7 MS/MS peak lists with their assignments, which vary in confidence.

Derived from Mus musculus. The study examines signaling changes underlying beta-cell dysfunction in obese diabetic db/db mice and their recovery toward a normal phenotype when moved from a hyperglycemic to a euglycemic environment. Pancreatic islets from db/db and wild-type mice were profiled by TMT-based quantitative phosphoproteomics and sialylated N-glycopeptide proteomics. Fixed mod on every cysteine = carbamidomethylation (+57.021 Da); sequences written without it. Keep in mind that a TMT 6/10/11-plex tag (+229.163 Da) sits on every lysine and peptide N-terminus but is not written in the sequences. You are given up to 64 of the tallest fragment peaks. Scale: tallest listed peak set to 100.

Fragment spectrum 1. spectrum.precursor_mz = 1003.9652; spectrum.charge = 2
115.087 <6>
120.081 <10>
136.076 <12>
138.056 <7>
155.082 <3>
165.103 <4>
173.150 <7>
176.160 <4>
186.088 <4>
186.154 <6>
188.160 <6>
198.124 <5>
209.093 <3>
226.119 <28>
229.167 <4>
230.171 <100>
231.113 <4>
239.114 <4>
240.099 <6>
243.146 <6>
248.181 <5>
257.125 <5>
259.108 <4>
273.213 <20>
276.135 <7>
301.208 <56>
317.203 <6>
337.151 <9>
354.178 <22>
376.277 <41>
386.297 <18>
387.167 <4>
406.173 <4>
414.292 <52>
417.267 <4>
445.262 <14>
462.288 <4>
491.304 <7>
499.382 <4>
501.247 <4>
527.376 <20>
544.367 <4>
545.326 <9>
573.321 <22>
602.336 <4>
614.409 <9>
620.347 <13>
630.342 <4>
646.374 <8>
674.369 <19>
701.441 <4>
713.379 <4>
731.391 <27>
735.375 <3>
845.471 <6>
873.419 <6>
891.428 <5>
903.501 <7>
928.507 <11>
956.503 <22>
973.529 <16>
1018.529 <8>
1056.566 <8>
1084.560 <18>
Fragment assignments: whole tag 230.171, b1 301.208, b2 414.292, y1 376.277, a1 273.213, b3 527.376, a2 386.297, y3 620.347, b4 614.409, b8 1018.529, y2 491.304, b7 903.501, y6-H3PO4 891.428, y3-H2O 602.336, a3 499.382, b5 701.441, y4 735.375
Likeliest peptide: AIISSSDDS(ph)SDEDK, leaning, 65% or AIISSSDDSS(ph)DEDK, doubtful, 35%
The fragments leave the site open.
Species: Mus musculus

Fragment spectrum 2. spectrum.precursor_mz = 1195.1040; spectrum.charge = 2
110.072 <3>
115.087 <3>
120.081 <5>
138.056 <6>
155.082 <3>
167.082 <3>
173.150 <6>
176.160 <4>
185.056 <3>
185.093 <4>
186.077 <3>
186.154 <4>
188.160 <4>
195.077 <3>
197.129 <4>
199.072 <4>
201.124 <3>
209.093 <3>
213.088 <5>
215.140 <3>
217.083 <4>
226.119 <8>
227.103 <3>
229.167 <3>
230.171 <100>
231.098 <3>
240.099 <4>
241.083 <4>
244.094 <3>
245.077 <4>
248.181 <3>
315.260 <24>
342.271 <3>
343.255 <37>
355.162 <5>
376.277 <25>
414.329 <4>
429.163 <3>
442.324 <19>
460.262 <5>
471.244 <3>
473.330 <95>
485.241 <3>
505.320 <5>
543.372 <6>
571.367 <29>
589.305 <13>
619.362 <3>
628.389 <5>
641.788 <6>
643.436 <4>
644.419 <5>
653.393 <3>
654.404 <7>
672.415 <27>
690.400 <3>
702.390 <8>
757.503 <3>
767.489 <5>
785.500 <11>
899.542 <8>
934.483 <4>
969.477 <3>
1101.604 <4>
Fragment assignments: whole tag 230.171, y2 473.330, b1 343.255, b3 571.367, b4 672.415, y1 376.277, a1 315.260, b2 442.324, b5 785.500, b6 899.542, b4-H2O 654.404, a3 543.372, imm F 120.081, a4 644.419, ET-H2O internal 213.088, b5-H2O 767.489, SE-H2O internal 199.072, SE internal 217.083, y4 643.436, TI-H2O internal 197.129, a2 414.329, b8 1101.604, TI internal 215.140, a5 757.503, ET internal 231.098
Likeliest peptide: IVETINSDS(ph)DSEFGIPK, tentative, 50% or IVETINSDSDS(ph)EFGIPK, tentative, 40% or IVETINS(ph)DSDSEFGIPK, doubtful, 5%
The fragments leave the site open.
Species: Mus musculus

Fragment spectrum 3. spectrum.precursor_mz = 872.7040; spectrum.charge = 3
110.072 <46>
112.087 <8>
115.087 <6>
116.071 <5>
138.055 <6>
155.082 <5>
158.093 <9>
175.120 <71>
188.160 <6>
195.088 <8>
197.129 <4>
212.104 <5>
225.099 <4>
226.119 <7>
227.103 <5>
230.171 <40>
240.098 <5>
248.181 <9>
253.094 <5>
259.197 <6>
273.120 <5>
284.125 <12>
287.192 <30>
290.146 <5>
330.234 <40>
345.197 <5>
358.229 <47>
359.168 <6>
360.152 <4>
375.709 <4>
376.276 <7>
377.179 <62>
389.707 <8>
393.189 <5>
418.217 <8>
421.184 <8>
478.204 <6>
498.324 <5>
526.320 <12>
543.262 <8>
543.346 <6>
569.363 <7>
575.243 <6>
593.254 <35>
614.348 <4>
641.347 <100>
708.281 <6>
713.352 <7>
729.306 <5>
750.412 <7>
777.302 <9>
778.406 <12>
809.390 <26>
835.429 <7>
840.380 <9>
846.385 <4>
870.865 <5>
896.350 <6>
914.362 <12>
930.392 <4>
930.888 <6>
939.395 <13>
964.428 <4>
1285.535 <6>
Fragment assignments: b5 641.347, y1 175.120, y3 377.179, b2 358.229, imm H 110.072, whole tag 230.171, a2 330.234, y5 593.254, b1 287.192, y18-H3PO4++ 939.395, PAD internal 284.125, b6 778.406, y8-H3PO4 914.362, b4 526.320, y1-NH3 158.093, y7-H3PO4 777.302, b6++ 389.707, imm R-NH3 112.087, b7++ 418.217, HG internal 195.088, PADH internal 421.184, b7 835.429, a6 750.412, a1 259.197, y3-H2O 359.168, y6 708.281, PADHG internal 478.204, y5-H2O 575.243, y17-H3PO4++ 870.865, a4 498.324, y2-NH3 273.120, DH internal 253.094, y14-H3PO4++ 729.306, PE internal 227.103, GP internal 155.082, y2 290.146, DH-CO internal 225.099, y3-NH3 360.152
Likeliest peptide: GAPADHGPEGSGGERHS(ph)DTDSDR, fairly confident, 90% or GAPADHGPEGS(ph)GGERHSDTDSDR, doubtful, 10%
The fragments leave the site open.
PTMs: phosphorylation on S17
Mass error: +2.5 ppm
Backbone bonds with an ion: 11 of 22
Species: Mus musculus

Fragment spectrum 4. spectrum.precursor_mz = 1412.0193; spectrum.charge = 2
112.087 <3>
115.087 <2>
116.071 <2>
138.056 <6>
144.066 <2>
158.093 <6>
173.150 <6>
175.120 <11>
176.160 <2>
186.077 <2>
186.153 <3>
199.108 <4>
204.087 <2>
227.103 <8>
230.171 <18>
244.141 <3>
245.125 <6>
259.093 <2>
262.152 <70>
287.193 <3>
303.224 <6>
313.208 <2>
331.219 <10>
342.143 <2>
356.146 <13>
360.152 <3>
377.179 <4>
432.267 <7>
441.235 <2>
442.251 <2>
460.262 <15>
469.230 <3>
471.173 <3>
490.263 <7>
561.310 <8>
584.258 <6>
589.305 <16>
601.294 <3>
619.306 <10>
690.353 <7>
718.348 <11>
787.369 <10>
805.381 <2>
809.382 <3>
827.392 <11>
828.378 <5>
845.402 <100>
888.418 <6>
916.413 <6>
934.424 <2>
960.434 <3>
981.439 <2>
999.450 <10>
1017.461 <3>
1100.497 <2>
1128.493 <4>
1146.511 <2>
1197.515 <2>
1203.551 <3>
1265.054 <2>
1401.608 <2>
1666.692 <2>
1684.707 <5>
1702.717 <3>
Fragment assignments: y7 845.402, y2 262.152, whole tag 230.171, b3 589.305, b2 460.262, PEE internal 356.146, b4 718.348, y7-H2O 827.392, y1 175.120, y5 619.306, b1 331.219, b5-H2O 787.369, a3 561.310, PE internal 227.103, y4 490.263, a4 690.353, a2 432.267, PEELD internal 584.258, b6-H2O 916.413, a1 303.224, y1-NH3 158.093, y2-NH3 245.125, y7-NH3 828.378, y3 377.179, PE-CO internal 199.108, b7-H3PO4 1017.461, PEEL internal 469.230, y2-H2O 244.141, y3-NH3 360.152, y8 960.434, y5-H2O 601.294, DPEE internal 471.173, imm R-NH3 112.087, b5 805.381, b6 934.424, b8-H3PO4 1146.511, b2-H2O 442.251, EE internal 259.093
Likeliest peptide: TEEESET(ph)ES(ph)EGS(ph)VDPEELDSR, fairly confident, 90%
PTMs: phosphorylation on T7, phosphorylation on S9 and phosphorylation on S12
Mass error: +2.0 ppm
Backbone bonds with an ion: 13 of 20
Species: Mus musculus

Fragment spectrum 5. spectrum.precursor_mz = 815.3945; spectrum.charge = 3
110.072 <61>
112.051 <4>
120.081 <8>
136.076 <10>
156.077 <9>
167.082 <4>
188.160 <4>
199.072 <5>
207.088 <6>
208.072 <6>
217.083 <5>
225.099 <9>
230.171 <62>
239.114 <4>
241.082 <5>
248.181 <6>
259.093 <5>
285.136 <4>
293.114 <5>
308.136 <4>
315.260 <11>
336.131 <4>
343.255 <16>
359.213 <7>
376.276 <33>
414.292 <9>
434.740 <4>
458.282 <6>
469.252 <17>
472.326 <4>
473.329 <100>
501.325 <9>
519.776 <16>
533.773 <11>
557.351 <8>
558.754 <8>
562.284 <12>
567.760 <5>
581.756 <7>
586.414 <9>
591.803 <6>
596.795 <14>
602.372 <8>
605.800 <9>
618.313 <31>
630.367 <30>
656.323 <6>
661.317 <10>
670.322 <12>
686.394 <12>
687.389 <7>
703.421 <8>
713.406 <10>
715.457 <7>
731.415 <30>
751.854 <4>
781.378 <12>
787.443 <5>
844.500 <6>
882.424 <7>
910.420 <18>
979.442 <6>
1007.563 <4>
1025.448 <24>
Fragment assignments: y2 473.329, whole tag 230.171, imm H 110.072, y1 376.276, b5 731.415, b4 630.367, b7-H3PO4++ 469.252, b1 343.255, b11-H3PO4++ 670.322, b9-H3PO4++ 562.284, b8-H3PO4++ 533.773, a1 315.260, b5-H2O 713.406, imm Y 136.076, y3 586.414, b2 414.292, b10-H3PO4++ 605.800, b3 501.325, a4 602.372, a5 703.421, y4 715.457, y5 844.500, EE internal 259.093, EE-H2O internal 241.082, SE internal 217.083, EY internal 293.114, SE-H2O internal 199.072, y6 1007.563, b6++ 434.740, TH internal 239.114, b12-H3PO4++ 751.854
Likeliest peptide: IASETHS(ph)EGSEYEELPK, confident, 98%
PTMs: phosphorylation on S7
Mass error: +2.3 ppm
Backbone bonds with an ion: 12 of 16

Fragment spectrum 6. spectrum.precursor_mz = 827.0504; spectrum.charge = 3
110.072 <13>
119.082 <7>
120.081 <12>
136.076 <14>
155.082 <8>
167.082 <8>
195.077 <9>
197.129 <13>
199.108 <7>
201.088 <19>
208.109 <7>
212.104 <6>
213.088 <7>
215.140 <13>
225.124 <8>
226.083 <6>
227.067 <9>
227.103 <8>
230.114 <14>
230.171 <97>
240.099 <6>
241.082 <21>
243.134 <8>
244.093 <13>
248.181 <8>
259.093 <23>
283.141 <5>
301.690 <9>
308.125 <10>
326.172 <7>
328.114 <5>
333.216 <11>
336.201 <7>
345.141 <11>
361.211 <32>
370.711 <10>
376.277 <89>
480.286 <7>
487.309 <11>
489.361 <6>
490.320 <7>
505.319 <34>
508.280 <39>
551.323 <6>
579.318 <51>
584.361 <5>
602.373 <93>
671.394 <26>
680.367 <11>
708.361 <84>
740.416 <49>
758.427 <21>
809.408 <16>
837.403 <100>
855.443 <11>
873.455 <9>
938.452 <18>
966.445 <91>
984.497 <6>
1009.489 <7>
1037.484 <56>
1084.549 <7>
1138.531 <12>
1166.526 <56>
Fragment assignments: b5 837.403, whole tag 230.171, y3 602.373, b6 966.445, y1 376.277, b4 708.361, b8 1166.526, b7 1037.484, b3 579.318, b2 508.280, y2 505.319, b1 361.211, y4-H3PO4 671.394, EE internal 259.093, EE-H2O internal 241.082, y5-H3PO4 758.427, AE internal 201.088, a6 938.452, a5 809.408, TQ internal 230.114, QD internal 244.093, LT internal 215.140, LT-H2O internal 197.129, a8 1138.531, imm F 120.081, a4 680.367, TQD internal 345.141, y2-H2O 487.309, a1 333.216, y3++ 301.690, y6-H3PO4 873.455, EL-H2O internal 225.124, PE internal 227.103, EL internal 243.134, a2 480.286, y4-H3PO4++ 336.201, PE-CO internal 199.108, a7 1009.489, a3 551.323, TQ-H2O internal 212.104, y3-H2O 584.361
Likeliest peptide: MFAEEEAELTQDSS(ph)PEK, fairly confident, 95%
PTMs: phosphorylation on S14
Mass error: +0.6 ppm
Backbone bonds with an ion: 11 of 16
Species: Mus musculus

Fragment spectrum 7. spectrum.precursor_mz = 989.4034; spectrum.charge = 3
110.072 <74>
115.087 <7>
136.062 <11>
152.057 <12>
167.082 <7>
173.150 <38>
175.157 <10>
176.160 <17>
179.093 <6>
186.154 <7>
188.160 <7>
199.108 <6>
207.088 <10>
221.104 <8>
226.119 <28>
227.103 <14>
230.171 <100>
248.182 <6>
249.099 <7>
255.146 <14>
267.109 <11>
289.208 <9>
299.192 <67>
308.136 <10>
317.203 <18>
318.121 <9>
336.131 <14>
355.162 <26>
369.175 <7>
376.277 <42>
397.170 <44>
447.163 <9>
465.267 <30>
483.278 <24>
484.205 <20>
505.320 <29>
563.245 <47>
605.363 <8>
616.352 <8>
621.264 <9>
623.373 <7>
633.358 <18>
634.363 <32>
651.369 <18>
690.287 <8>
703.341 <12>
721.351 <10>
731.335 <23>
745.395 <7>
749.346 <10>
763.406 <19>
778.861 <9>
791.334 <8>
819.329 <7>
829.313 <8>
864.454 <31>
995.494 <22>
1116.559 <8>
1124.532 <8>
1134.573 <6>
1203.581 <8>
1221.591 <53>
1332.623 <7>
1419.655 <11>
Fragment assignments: whole tag 230.171, imm H 110.072, y8 1221.591, b3-H3PO4 563.245, b1 397.170, y1 376.277, y3 634.363, y5 864.454, y2 505.320, PQ internal 226.119, PQE internal 355.162, b5-H3PO4 731.335, y6 995.494, PQEE internal 484.205, y4 763.406, EP internal 227.103, EH internal 267.109, y10-H3PO4 1419.655, PQEEH internal 621.264, y11-H3PO4++ 778.861, y8-H2O 1203.581, b5 829.313, y7 1124.532, y3-H2O 616.352, EH-H2O internal 249.099, a1 369.175, y9-H2O 1332.623, y11-NH3++ 819.329, y4-H2O 745.395, EP-CO internal 199.108
Likeliest peptide: S(ph)PS(ph)PAPQEEHS(ph)EPEMTEEEK, confident, 99%
PTMs: phosphorylation on S1, phosphorylation on S3 and phosphorylation on S11
Mass error: +3.3 ppm
Backbone bonds with an ion: 10 of 19
Species: Mus musculus